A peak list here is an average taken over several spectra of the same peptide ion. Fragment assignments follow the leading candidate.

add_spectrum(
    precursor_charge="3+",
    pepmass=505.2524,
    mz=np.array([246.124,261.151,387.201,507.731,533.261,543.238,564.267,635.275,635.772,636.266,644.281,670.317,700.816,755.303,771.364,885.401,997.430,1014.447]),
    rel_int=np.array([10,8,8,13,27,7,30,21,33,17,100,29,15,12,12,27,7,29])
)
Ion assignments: 261.151 is y(3); 387.201 is b(3); 507.731 is y(10)++; 533.261 is y(6); 564.267 is y(11)++; 635.275 is y(12)-H2O++; 635.772 is y(12)-NH3++; 636.266 is y(12)-NH3++ M+1; 644.281 is y(12)++; 670.317 is y(7); 700.816 is y(13)++; 771.364 is y(8); 885.401 is y(9); 997.430 is y(10)-NH3; 1014.447 is y(10)
Top hit: LIC[Carbamidomethyl]LENTHANSGGK
Certainty: 0.99
Other possibilities: none close
Bonds covered: 9 of 13

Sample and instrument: Sample species: Zea mays. These are CID spectra.